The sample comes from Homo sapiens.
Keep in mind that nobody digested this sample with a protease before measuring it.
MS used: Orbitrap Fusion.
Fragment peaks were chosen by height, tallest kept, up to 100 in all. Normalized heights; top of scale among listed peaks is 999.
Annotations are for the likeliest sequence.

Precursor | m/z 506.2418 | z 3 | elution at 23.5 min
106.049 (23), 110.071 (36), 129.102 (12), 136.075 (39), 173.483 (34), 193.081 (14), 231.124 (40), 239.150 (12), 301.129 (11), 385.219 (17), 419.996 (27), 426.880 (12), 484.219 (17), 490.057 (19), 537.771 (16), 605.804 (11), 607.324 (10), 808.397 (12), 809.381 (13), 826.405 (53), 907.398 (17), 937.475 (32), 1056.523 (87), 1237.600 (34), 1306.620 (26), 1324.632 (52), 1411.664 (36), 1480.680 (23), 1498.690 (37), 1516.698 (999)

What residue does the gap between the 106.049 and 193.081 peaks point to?
Measured gap 87.032 versus residue mass 87.032: a match to serine (S).

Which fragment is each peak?
- 1516.698: parent
- 1056.523: b9-H2O
- 1324.632: b11
- 136.075: immonium Y
- 1411.664: b12
- 110.071: immonium H
- 1237.600: b10
- 937.475: b8
- 1306.620: b11-H2O
- 106.049: y1
- 385.219: b3
- 537.771: b9^2+
- 193.081: y2
- 809.381: b7

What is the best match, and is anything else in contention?
#1 (ac)-SVRYSSSKHYSSS [0.99]

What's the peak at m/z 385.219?
m/z 385.219 is b3: the first 3 residues (SVR), charge 1+.

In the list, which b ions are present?
b3, b7, b8, b9, b10, b11 and b12.